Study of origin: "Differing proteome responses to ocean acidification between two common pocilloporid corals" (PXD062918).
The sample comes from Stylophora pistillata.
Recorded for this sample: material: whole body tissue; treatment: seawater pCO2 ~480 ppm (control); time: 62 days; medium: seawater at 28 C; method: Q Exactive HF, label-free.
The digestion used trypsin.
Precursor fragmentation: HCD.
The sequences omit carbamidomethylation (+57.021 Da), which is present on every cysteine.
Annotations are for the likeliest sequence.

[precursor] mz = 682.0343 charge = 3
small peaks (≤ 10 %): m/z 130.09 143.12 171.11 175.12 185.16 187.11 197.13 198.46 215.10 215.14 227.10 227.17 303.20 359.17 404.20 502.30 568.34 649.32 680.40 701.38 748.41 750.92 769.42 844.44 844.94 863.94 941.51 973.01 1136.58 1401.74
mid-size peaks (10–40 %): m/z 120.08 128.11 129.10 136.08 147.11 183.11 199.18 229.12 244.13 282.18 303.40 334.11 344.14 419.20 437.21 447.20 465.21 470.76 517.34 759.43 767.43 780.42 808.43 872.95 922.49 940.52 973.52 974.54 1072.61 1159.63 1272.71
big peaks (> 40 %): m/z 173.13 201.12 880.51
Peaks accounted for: y1 (147.11) | y4 (502.30) | y6 (759.43) | y8 (973.52) | y9 (1072.61) | y10 (1159.63) | y11 (1272.71) | y12 (1401.74) | y12 2+ (701.38) | y13 2+ (750.92) | y14 2+ (808.43) | y15 2+ (872.95) | y16 2+ (922.49) | y17 2+ (973.01) | b2 (201.12) | y1-H2O (129.10) | y1-NH3 (130.09) | y15-H2O 2+ (863.94) | b2-H2O (183.11) | b3-H2O (282.18) | a2 (173.13) | internal-VED (344.14)
First choice: VTVEDVELSVVDKEQNIK (confidence 99%)
Chemical formula: C88H150N22O33; Calculated monoisotopic mass: 2043.0736 Da; Error: +3.7 ppm; Backbone bonds with an ion: 13 of 17; Species: Stylophora pistillata